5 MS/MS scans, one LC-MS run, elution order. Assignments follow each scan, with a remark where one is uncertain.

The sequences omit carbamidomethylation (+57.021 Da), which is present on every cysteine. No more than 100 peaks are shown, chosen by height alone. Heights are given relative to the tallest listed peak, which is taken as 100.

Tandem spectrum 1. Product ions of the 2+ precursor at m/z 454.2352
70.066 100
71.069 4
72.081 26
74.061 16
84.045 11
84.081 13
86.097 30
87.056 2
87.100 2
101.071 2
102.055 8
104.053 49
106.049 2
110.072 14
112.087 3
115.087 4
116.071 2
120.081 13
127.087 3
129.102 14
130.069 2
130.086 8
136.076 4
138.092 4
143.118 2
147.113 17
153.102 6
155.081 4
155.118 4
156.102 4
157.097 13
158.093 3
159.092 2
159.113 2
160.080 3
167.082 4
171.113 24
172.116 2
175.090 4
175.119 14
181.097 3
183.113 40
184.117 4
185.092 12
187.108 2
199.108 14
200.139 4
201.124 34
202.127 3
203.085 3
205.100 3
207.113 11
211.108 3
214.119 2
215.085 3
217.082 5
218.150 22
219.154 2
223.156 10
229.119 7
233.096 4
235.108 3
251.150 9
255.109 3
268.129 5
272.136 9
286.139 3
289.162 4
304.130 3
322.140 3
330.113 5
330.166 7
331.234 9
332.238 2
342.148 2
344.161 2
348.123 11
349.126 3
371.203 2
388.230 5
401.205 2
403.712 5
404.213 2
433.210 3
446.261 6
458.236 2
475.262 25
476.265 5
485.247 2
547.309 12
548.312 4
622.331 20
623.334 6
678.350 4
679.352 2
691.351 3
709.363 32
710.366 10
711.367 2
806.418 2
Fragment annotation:
y1 +R 175.12
y2 +N 289.16
y3 +V 388.23
y4 +S 475.26
y5 +F 622.33
y6 +S 709.36
y7 +P 806.42
y7++ 403.71
b2 +TP 199.11
b3 +S 286.14
b4 +F 433.21
y1-NH3 158.09
y2-NH3 272.14
y3-NH3 371.20
y4-NH3 458.24
y6-H2O 691.35
b2-H2O 181.10
b3-H2O 268.13
a1 74.06
a2 171.11
internal-SFS-H2O 304.13
internal-SFS 322.14
imm P 70.07
imm V 72.08
imm N 87.06
imm R-NH3 112.09
imm F 120.08
imm P 13C 71.07
a2 13C 172.12
y7++ 13C 404.21
y4 13C 476.27
y5 13C 623.33
y6 13C 710.37
y6 13C2 711.37
Sequence: TPSFSVNR
Match probability: 0.90
Other possibilities: n/a
Molecular formula: C39H62N12O13; Observed mass: 906.456 Da; Residues whose order the peaks leave open: none

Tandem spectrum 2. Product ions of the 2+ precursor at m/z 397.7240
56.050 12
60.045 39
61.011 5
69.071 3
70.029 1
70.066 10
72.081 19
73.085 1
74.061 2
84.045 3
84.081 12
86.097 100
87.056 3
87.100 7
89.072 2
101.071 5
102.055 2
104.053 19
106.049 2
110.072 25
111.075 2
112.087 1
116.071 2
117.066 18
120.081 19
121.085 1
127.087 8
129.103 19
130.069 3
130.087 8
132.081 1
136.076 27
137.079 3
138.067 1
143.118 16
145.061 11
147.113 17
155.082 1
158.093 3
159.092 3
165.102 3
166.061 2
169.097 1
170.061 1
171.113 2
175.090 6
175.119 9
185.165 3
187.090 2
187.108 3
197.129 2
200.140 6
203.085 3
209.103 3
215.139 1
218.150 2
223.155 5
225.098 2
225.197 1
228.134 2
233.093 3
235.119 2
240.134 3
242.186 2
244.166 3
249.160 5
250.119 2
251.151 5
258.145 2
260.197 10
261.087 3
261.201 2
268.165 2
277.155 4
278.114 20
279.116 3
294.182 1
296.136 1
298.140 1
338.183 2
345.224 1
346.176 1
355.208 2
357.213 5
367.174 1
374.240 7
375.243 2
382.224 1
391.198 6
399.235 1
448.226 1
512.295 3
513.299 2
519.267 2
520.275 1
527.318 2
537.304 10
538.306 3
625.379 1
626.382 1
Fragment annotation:
y1 +K 147.11
y2 +L 260.20
y3 +N 374.24
y4 +Y 537.30
b2 +SG 145.06
b3 +L 258.15
y1-H2O 129.10
y1-NH3 130.09
y2-H2O 242.19
y3-NH3 357.21
b3-H2O 240.13
a1 60.05
a2 117.07
internal-GL-CO 143.12
internal-GL 171.11
internal-NL-CO 200.14
internal-NL 228.13
internal-LY-CO 249.16
internal-YN-CO 250.12
internal-LY 277.16
internal-YN 278.11
internal-LYN 391.20
imm K-NH3 84.08
imm L/I 86.10
imm N 87.06
imm Y 136.08
imm L/I 13C 87.10
imm Y 13C 137.08
y2 13C 261.20
internal-YN 13C 279.12
y3 13C 375.24
y4 13C 538.31
Sequence: SGLYNLK
Match probability: 0.50
Other possibilities: n/a
Observed mass: 793.433 Da

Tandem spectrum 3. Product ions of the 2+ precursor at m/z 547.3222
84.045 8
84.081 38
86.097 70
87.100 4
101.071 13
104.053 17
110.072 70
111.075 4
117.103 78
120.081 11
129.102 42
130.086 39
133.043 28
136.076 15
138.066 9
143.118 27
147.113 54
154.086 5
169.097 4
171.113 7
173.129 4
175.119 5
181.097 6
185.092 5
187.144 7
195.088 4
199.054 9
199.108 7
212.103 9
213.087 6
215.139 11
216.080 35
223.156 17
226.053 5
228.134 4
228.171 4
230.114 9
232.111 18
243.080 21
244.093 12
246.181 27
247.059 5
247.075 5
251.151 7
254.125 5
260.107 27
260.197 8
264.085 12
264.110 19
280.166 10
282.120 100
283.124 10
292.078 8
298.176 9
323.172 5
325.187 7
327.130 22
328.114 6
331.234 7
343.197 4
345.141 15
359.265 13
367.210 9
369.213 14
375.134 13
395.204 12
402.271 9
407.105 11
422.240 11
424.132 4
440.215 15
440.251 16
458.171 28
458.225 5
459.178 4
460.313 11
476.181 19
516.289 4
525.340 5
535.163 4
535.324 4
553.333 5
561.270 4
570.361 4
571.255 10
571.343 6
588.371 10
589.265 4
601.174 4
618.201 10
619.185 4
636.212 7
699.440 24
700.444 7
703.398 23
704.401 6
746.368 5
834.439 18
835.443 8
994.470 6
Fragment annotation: none made
Sequence: none found
Observed mass: 1092.630 Da

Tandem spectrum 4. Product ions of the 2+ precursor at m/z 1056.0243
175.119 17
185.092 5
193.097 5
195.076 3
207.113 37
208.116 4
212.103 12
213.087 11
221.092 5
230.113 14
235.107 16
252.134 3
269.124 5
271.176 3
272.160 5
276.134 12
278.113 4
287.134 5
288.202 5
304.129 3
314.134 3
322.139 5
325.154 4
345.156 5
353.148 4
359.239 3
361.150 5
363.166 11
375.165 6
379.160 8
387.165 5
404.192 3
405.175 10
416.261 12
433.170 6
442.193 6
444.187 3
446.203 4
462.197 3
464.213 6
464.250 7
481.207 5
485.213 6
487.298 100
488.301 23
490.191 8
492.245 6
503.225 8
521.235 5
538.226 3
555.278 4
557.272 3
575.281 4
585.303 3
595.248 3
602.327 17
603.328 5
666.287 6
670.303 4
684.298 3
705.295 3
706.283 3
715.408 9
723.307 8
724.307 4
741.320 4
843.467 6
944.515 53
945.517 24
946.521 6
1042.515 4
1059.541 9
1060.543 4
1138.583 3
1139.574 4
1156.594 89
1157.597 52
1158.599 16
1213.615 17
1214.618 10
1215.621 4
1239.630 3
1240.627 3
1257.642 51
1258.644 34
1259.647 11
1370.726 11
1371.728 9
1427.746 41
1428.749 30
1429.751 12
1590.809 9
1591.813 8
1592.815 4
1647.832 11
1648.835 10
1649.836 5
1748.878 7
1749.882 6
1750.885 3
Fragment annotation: none made
Sequence: unidentified
Observed mass: 2110.034 Da

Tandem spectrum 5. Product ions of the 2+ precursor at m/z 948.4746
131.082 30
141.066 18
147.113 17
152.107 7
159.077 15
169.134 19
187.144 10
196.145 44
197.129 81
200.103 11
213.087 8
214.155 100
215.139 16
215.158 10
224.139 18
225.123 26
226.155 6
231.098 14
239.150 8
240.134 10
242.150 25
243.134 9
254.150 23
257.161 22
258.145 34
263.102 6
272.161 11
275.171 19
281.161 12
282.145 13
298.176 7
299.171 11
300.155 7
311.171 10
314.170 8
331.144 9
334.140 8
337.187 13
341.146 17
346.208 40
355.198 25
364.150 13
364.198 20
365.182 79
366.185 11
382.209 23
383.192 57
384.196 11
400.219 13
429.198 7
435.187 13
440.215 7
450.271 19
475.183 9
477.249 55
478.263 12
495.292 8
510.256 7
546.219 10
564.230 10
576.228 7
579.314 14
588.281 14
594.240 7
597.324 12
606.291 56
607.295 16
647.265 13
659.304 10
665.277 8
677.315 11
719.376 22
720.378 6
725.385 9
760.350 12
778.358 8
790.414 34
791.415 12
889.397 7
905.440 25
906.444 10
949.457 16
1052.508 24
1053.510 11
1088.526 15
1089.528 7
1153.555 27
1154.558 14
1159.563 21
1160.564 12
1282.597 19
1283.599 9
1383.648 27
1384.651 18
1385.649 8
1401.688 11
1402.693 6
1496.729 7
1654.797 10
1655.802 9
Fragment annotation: none made
Sequence: none found
Observed mass: 1894.935 Da

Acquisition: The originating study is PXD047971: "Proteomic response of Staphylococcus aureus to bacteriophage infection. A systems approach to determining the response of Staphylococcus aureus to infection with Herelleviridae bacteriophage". Source organism: Staphylococcus aureus. Sample conditions: strain: SA191REV (sequence type 239); material: cells; medium: LB. Proteins were digested with trypsin. Instrument for these spectra: Q Exactive HF.